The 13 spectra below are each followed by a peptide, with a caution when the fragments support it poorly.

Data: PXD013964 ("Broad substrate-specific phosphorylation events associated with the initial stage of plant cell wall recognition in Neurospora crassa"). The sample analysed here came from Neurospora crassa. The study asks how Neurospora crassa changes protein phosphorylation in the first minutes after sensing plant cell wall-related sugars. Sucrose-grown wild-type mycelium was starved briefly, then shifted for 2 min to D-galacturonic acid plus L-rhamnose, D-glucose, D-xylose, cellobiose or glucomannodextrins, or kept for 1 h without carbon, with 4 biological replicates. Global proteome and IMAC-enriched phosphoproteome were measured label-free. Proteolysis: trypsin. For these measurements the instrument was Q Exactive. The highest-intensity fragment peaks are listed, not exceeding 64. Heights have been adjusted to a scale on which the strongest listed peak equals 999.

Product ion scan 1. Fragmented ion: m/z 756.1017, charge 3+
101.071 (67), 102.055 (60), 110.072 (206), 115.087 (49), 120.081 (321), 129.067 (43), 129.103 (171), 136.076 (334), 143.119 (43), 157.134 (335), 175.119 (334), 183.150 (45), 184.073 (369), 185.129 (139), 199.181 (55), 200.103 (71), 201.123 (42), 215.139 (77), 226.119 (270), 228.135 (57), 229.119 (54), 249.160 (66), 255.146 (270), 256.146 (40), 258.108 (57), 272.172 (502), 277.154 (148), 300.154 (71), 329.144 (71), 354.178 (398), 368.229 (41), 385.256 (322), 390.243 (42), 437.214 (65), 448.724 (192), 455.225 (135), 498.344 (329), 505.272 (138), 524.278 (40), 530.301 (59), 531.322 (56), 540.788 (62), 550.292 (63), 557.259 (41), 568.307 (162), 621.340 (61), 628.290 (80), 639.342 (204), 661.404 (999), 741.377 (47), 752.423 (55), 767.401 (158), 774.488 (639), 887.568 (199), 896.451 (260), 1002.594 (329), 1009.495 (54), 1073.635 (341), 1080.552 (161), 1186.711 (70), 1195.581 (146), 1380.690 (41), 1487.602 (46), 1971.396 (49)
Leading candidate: AIPQQTLAQELADLIYILPR
Probability: 99%
Explained peaks: 661.404 (y5) | 774.488 (y6) | 272.172 (y2) | 354.178 (int(PQQ)) | 1073.635 (y9) | 157.134 (a2) | 136.076 (imm(Y)) | 175.119 (y1) | 498.344 (y4) | 1002.594 (y8) | 385.256 (y3) | 255.146 (y2-NH3) | 226.119 (int(PQ)) | 639.342 (b6) | 887.568 (y7) | 568.307 (int(PQQTL)) | 1080.552 (b10) | 277.154 (int(IY)) | 185.129 (b2) | 455.225 (int(PQQT)) | 215.139 (int(TL)) | 329.144 (int(AQE)) | 300.154 (int(LAD)) | 200.103 (int(AQ)) | 1186.711 (y10) | 101.071 (imm(Q)) | 249.160 (int(IY-CO)) | 621.340 (b6-H2O) | 102.055 (imm(E)) | 258.108 (int(QE)) | 752.423 (b7) | 229.119 (int(DL)) | 201.123 (int(DL-CO)) | 368.229 (y3-NH3)

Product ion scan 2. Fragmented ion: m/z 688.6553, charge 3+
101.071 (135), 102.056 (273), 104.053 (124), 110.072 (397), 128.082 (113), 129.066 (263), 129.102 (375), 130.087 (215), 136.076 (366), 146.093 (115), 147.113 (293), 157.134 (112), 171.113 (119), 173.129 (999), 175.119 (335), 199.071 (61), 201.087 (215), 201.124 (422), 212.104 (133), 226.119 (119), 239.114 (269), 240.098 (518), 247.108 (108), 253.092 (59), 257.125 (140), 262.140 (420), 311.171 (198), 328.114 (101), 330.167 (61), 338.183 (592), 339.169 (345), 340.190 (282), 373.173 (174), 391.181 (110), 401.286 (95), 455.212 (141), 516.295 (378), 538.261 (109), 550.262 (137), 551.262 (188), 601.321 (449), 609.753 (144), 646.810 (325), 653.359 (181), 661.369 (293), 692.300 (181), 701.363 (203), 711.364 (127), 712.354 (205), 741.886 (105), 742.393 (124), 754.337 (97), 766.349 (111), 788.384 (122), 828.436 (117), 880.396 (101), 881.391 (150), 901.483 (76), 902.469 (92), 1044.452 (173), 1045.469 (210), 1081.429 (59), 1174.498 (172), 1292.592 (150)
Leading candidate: QQVAESEPDDHVQPLEDK
Probability: 90%
Explained peaks: 338.183 (b3-H2O) | 240.098 (b2-NH3) | 601.321 (y5) | 262.140 (y2) | 110.072 (imm(H)) | 129.102 (y1-H2O) | 339.169 (b3-NH3) | 646.810 (y11++) | 147.113 (y1) | 340.190 (int(PLE)) | 102.056 (imm(E)) | 239.114 (b2-H2O) | 130.087 (y1-NH3) | 712.354 (y6-NH3) | 692.300 (int(PDDHVQ)) | 373.173 (y3-H2O) | 609.753 (b11-H2O++) | 455.212 (int(PLED)) | 257.125 (b2) | 101.071 (a1) | 711.364 (y6-H2O) | 391.181 (y3) | 538.261 (b5-H2O) | 328.114 (int(PDD)) | 754.337 (b7-H2O)

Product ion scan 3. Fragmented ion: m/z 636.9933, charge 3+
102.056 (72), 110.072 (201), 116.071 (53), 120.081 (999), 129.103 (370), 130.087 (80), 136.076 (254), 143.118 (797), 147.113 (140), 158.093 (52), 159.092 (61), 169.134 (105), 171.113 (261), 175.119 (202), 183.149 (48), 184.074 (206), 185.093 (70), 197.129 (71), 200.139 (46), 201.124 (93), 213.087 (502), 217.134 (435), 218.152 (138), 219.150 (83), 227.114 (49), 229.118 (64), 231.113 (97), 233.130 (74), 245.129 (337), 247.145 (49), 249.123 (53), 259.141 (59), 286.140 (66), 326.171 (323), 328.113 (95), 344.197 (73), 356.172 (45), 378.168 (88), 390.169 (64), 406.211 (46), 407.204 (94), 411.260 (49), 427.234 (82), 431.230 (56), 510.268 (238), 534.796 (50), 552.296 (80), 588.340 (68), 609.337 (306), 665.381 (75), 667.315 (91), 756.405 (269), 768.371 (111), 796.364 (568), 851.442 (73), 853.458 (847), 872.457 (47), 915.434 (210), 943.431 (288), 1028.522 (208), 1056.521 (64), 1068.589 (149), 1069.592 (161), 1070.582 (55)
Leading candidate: SRYPYEFLPFVSFTR
Probability: 99%
Explained peaks: 120.081 (imm(F)) | 853.458 (y7) | 796.364 (b6) | 217.134 (int(PF-CO)) | 245.129 (int(PF)) | 609.337 (y5) | 943.431 (b7) | 756.405 (y6) | 136.076 (imm(Y)) | 510.268 (y4) | 915.434 (a7) | 1028.522 (a8) | 175.119 (y1) | 768.371 (a6) | 231.113 (int(FT-H2O)) | 407.204 (b3) | 667.315 (b5) | 219.150 (int(FV-CO)) | 427.234 (y7++) | 344.197 (int(PFV)) | 102.056 (imm(E)) | 1056.521 (b8) | 390.169 (b6-NH3++) | 259.141 (y2-NH3) | 431.230 (int(PFVS)) | 249.123 (int(FT)) | 158.093 (y1-NH3) | 227.114 (b2-NH3) | 247.145 (int(FV)) | 406.211 (y3-NH3)

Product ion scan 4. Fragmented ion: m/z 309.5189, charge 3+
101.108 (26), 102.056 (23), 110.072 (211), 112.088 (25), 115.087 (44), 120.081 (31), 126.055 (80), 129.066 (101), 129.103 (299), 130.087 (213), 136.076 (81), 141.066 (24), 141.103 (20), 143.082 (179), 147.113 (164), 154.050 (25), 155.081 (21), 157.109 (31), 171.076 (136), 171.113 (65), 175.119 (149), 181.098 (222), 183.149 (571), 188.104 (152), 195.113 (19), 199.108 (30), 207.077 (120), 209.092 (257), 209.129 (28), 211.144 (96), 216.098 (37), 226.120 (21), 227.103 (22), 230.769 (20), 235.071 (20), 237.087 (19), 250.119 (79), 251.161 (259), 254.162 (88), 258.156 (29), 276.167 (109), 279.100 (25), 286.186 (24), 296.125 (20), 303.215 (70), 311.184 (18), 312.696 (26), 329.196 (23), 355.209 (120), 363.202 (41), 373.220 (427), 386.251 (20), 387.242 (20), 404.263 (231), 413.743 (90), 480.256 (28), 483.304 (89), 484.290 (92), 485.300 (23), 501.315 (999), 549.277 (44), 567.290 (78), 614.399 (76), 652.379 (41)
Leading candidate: NTPIPTRK
Probability: 99%
Explained peaks: 501.315 (y4) | 129.103 (y1-H2O) | 251.161 (y4++) | 404.263 (y3) | 130.087 (y1-NH3) | 147.113 (y1) | 188.104 (a2) | 355.209 (int(PTR)) | 484.290 (y4-NH3) | 483.304 (y4-H2O) | 614.399 (y5) | 303.215 (y2) | 216.098 (b2) | 101.108 (imm(K)) | 112.088 (imm(R-NH3)) | 286.186 (y2-NH3) | 386.251 (y3-H2O) | 296.125 (b3-NH3)

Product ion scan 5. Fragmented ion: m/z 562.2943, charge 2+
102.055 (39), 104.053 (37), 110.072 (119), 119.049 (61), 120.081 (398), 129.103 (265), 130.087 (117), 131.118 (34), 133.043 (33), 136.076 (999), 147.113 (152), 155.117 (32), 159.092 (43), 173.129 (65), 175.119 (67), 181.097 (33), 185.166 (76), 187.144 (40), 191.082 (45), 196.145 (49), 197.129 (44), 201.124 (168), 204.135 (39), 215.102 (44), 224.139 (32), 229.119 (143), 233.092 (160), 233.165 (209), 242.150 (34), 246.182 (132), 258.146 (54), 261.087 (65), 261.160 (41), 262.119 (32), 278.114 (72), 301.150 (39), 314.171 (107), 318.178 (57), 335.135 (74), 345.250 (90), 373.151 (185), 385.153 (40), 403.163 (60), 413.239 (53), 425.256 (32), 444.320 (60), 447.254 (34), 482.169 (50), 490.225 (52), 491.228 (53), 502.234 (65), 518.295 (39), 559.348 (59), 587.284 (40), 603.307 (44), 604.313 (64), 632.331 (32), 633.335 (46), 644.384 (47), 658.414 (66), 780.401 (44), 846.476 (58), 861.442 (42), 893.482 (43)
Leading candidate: YNGMVDVVVK
Probability: 99%
Explained peaks: 136.076 (imm(Y)) | 129.103 (y1-H2O) | 147.113 (y1) | 246.182 (y2) | 130.087 (y1-NH3) | 314.171 (int(VDV)) | 345.250 (y3) | 335.135 (b3) | 278.114 (b2) | 658.414 (y6) | 261.087 (b2-NH3) | 444.320 (y4) | 403.163 (int(GMVD)) | 559.348 (y5) | 846.476 (y8) | 413.239 (int(VDVV)) | 104.053 (imm(M))

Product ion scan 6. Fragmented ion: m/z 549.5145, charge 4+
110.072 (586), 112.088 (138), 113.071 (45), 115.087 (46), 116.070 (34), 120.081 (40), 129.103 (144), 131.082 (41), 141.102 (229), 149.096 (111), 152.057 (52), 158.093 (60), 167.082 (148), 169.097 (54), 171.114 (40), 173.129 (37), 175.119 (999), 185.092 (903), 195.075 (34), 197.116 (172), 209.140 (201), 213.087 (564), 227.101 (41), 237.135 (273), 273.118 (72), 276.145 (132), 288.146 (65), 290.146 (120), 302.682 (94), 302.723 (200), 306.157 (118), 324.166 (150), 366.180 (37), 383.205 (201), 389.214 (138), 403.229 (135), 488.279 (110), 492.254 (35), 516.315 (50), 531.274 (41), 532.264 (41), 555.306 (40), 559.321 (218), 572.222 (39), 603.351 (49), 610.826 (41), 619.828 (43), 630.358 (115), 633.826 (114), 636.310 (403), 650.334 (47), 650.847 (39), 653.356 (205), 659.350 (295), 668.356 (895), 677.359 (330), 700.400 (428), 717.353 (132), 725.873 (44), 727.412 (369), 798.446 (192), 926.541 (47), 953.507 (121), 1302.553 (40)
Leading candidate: HVSPAGTGNGS(ph)SHKAPAAVVDR
Probability: 45%
Close rivals: HVSPAGTGNGSS(ph)HKAPAAVVDR - 35%; HVSPAGT(ph)GNGSSHKAPAAVVDR - 10%; HVS(ph)PAGTGNGSSHKAPAAVVDR - 5%
The site of the modification is ambiguous.
Explained peaks, taking the likeliest candidate: 175.119 (y1) | 110.072 (imm(H)) | 727.412 (y7) | 237.135 (b2) | 559.321 (y5) | 209.140 (a2) | 798.446 (y8) | 324.166 (b3) | 389.214 (y3) | 112.088 (imm(R-NH3)) | 290.146 (y2) | 306.157 (b3-H2O) | 630.358 (y6) | 488.279 (y4) | 273.118 (y2-NH3) | 158.093 (y1-NH3) | 926.541 (y9) | 492.254 (b5)

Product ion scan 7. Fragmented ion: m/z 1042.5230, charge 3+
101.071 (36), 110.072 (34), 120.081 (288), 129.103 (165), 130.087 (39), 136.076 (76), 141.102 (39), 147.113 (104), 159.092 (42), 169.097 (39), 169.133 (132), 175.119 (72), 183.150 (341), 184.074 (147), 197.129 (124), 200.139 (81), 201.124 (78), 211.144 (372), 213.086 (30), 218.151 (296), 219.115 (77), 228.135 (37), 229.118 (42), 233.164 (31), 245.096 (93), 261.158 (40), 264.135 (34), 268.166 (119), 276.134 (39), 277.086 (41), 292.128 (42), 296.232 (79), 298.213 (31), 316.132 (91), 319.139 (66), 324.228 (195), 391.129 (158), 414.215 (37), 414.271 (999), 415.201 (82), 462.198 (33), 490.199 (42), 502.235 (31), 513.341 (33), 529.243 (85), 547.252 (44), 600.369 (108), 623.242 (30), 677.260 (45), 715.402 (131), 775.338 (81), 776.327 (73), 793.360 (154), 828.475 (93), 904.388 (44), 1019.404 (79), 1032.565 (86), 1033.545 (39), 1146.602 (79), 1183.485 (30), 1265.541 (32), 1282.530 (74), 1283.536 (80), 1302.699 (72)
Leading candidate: QYSPM(ox)AVNEM(ox)VPLIFAGVNGFLDSVPVAK
Probability: 99%
Explained peaks: 414.271 (y4) | 211.144 (int(PL)) | 183.150 (int(PL-CO)) | 218.151 (y2) | 120.081 (imm(F)) | 324.228 (int(PLI)) | 129.103 (y1-H2O) | 391.129 (int(NEM(ox))) | 793.360 (b7) | 169.133 (int(VP-CO)) | 715.402 (y7) | 197.129 (int(VP)) | 268.166 (int(PVA)) | 600.369 (y6) | 147.113 (y1) | 245.096 (int(PM(ox))) | 828.475 (y8) | 316.132 (int(PM(ox)A)) | 1032.565 (y10) | 529.243 (int(PM(ox)AVN)) | 415.201 (int(PM(ox)AV)) | 775.338 (b7-H2O) | 200.139 (y2-H2O) | 1283.536 (b11 isotope) | 1019.404 (b9-NH3) | 1146.602 (y11) | 201.124 (y2-NH3) | 136.076 (imm(Y)) | 1282.530 (b11) | 776.327 (b7-NH3) | 1302.699 (y13) | 319.139 (int(NGF)) | 677.260 (b6-NH3) | 292.128 (b2) | 229.118 (int(LD)) | 277.086 (int(EM(ox))) | 261.158 (int(IF)) | 276.134 (int(FAG)) | 130.087 (y1-NH3) | 228.135 (int(AGV)) | 101.071 (a1) | 264.135 (a2) | 513.341 (y5) | 1265.541 (b11-NH3) | 233.164 (int(IF-CO)) | 1183.485 (b10) | 623.242 (b5)

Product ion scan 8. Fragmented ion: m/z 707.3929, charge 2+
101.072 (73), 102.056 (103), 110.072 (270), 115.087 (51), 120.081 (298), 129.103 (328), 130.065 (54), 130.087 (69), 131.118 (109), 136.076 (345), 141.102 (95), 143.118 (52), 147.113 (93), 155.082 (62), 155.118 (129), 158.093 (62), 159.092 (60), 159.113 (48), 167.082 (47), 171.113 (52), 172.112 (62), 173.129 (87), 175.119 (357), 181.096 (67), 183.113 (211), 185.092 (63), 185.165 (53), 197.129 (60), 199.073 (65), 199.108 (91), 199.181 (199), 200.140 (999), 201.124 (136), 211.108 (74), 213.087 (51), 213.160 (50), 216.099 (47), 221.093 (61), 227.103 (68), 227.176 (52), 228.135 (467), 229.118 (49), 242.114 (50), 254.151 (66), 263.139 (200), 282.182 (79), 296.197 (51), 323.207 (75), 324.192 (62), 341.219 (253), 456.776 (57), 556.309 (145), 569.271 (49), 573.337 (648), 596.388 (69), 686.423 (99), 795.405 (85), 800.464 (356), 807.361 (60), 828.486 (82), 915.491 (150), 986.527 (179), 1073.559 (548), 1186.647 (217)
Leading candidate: NLLSADNIPTSLR
Probability: 90%
Explained peaks: 200.140 (a2) | 573.337 (y5) | 1073.559 (y10) | 228.135 (b2) | 175.119 (y1) | 800.464 (y7) | 341.219 (b3) | 1186.647 (y11) | 183.113 (int(LS-H2O)) | 199.181 (int(LL-CO)) | 986.527 (y9) | 915.491 (y8) | 556.309 (y5-NH3) | 201.124 (int(LS)) | 686.423 (y6) | 199.108 (int(PT)) | 173.129 (int(LS-CO)) | 323.207 (b3-H2O) | 211.108 (b2-NH3) | 181.096 (int(PT-H2O)) | 324.192 (b3-NH3) | 158.093 (y1-NH3) | 171.113 (int(PT-CO)) | 227.176 (int(LL))

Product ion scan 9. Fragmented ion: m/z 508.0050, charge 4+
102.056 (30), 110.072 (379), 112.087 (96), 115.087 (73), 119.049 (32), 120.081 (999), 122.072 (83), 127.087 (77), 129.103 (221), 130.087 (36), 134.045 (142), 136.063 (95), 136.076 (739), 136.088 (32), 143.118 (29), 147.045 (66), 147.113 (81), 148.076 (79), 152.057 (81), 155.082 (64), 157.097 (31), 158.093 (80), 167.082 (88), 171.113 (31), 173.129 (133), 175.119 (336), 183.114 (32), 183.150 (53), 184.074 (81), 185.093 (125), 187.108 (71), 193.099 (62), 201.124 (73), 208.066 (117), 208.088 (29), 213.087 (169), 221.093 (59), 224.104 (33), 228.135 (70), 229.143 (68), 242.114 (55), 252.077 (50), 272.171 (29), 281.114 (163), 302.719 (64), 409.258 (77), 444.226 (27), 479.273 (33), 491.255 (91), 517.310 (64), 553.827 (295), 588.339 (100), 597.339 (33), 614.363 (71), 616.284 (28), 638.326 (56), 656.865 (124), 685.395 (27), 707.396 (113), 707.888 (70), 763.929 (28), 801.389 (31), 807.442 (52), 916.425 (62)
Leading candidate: YGPSITHS(ph)PPRAPGVTGVR
Probability: 85%
Close rivals: YGPSIT(ph)HSPPRAPGVTGVR - 10%
The site of the modification is ambiguous.
Explained peaks, taking the likeliest candidate: 136.076 (imm(Y)) | 110.072 (imm(H)) | 175.119 (y1) | 553.827 (y11++) | 656.865 (y13-H3PO4++) | 707.396 (y14-H3PO4++) | 588.339 (y6) | 112.087 (imm(R-NH3)) | 158.093 (y1-NH3) | 193.099 (a2) | 221.093 (b2) | 242.114 (int(GPS)) | 807.442 (y16-H3PO4++) | 224.104 (int(GPS-H2O)) | 479.273 (int(PRAPG)) | 763.929 (y15-H3PO4++) | 685.395 (y7)

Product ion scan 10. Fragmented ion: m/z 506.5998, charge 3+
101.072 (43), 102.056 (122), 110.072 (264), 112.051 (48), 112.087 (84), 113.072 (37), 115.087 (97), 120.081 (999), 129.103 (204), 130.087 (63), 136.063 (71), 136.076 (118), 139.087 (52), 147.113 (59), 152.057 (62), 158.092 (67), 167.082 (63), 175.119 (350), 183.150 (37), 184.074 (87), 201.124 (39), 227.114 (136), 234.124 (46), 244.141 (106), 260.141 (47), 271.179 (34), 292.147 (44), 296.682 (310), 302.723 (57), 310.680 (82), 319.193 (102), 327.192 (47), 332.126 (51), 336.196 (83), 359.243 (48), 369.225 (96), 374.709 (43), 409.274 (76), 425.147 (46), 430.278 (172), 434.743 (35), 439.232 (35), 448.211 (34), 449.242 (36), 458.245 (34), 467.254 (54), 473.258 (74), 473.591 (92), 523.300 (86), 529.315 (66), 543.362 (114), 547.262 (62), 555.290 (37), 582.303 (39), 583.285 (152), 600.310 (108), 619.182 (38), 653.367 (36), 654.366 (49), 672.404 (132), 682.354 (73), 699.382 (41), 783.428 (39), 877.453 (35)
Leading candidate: SRPLS(ph)PQEIAALR
Probability: 99%
Explained peaks: 175.119 (y1) | 430.278 (y4) | 227.114 (b2-NH3) | 672.404 (y6) | 102.056 (imm(E)) | 543.362 (y5) | 244.141 (b2) | 523.300 (b5-H3PO4) | 112.087 (imm(R-NH3)) | 310.680 (b6-H3PO4++) | 158.092 (y1-NH3) | 359.243 (y3) | 101.072 (imm(Q)) | 374.709 (b7-H3PO4++) | 439.232 (b8-H3PO4++) | 877.453 (b8-H3PO4) | 271.179 (y2-NH3)

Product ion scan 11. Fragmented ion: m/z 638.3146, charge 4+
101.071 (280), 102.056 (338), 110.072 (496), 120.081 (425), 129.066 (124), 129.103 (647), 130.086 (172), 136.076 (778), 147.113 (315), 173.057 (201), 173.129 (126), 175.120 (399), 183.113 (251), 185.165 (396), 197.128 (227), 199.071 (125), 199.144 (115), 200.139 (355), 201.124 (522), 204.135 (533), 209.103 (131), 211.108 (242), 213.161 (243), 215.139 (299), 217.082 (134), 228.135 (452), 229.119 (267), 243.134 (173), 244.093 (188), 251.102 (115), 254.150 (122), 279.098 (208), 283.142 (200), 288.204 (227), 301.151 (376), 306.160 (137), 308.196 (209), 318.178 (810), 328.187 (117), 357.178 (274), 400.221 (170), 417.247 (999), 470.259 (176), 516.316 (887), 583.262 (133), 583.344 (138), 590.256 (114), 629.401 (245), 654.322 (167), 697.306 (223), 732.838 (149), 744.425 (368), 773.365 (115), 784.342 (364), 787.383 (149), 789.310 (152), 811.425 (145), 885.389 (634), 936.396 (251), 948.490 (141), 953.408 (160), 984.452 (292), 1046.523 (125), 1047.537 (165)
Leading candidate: YDTTHGNFKGTIEVDGADLVVNGK
Probability: 90%
Explained peaks: 417.247 (y4) | 516.316 (y5) | 318.178 (y3) | 136.076 (imm(Y)) | 129.103 (y1-H2O) | 204.135 (y2) | 201.124 (int(EV-CO)) | 110.072 (imm(H)) | 120.081 (imm(F)) | 185.165 (int(LV-CO)) | 301.151 (y3-NH3) | 744.425 (y7) | 102.056 (imm(E)) | 147.113 (y1) | 215.139 (int(TI)) | 101.071 (int(GA-CO)) | 357.178 (int(GADL)) | 229.119 (int(EV)) | 936.396 (b8) | 629.401 (y6) | 213.161 (int(LV)) | 211.108 (int(EV-H2O)) | 197.128 (int(TI-H2O)) | 279.098 (b2) | 173.057 (int(DG)) | 244.093 (int(DGA)) | 243.134 (int(IE)) | 130.086 (y1-NH3) | 400.221 (y4-NH3) | 732.838 (b13++) | 217.082 (int(DT)) | 199.071 (int(DT-H2O)) | 129.066 (int(GA)) | 328.187 (int(DLV)) | 773.365 (b14-H2O++) | 199.144 (int(VV)) | 251.102 (a2)

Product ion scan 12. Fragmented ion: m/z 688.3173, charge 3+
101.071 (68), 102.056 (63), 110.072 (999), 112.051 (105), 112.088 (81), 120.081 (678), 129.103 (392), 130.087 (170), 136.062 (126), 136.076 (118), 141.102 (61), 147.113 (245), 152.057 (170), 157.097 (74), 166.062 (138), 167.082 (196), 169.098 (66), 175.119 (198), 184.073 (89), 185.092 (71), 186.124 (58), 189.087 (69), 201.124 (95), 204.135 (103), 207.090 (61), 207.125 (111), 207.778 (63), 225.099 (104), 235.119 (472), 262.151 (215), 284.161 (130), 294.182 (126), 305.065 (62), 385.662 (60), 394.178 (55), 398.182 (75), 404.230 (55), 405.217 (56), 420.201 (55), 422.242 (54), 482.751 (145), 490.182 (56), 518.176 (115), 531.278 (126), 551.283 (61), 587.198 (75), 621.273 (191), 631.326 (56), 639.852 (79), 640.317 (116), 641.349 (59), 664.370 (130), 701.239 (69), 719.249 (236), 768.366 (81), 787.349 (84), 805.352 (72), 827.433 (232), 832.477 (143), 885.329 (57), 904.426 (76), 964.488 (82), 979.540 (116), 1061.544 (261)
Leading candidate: HS(ph)NVSNPSVPHYLEQFK
Probability: 98%
Explained peaks: 110.072 (imm(H)) | 120.081 (imm(F)) | 235.119 (int(PH)) | 129.103 (y1-H2O) | 1061.544 (y8) | 147.113 (y1) | 719.249 (b6) | 827.433 (y6) | 167.082 (int(PS-H2O)) | 621.273 (b6-H3PO4) | 130.087 (y1-NH3) | 482.751 (y7++) | 284.161 (int(PSV)) | 664.370 (y5) | 294.182 (y2) | 531.278 (y8++) | 136.076 (imm(Y)) | 518.176 (b4) | 207.125 (int(PH-CO)) | 964.488 (y7) | 768.366 (int(PHYLEQ)) | 904.426 (b9-H3PO4) | 398.182 (int(PHY)) | 587.198 (b5-H2O) | 157.097 (int(PS-CO)) | 805.352 (b8-H3PO4) | 185.092 (int(PS)) | 701.239 (b6-H2O) | 101.071 (imm(Q)) | 102.056 (imm(E)) | 305.065 (b2) | 207.090 (b2-H3PO4) | 551.283 (y4) | 885.329 (b8-H2O) | 490.182 (a4) | 405.217 (y3-NH3) | 420.201 (b4-H3PO4) | 404.230 (y3-H2O) | 422.242 (y3)

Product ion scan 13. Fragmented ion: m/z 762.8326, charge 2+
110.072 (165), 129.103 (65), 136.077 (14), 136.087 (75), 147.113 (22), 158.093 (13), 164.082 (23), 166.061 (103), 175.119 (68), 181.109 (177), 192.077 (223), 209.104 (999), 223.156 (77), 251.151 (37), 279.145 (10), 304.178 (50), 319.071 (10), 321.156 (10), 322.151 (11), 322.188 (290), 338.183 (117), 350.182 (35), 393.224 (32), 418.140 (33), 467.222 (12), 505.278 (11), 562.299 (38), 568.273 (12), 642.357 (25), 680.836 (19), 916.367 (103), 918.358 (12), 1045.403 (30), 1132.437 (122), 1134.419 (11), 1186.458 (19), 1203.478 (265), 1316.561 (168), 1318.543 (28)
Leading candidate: AHIASEGC(cam)MTEYR
Probability: 99%
Explained peaks: 209.104 (b2) | 322.188 (b3) | 1203.478 (y10) | 181.109 (a2) | 1316.561 (y11) | 110.072 (imm(H)) | 1132.437 (y9) | 338.183 (y2) | 916.367 (y7) | 223.156 (int(HI-CO)) | 175.119 (y1) | 304.178 (b3-H2O) | 251.151 (int(HI)) | 393.224 (b4) | 1045.403 (y8) | 1186.458 (y10-NH3) | 136.077 (imm(Y)) | 158.093 (y1-NH3) | 467.222 (y3) | 568.273 (y4) | 321.156 (y2-NH3)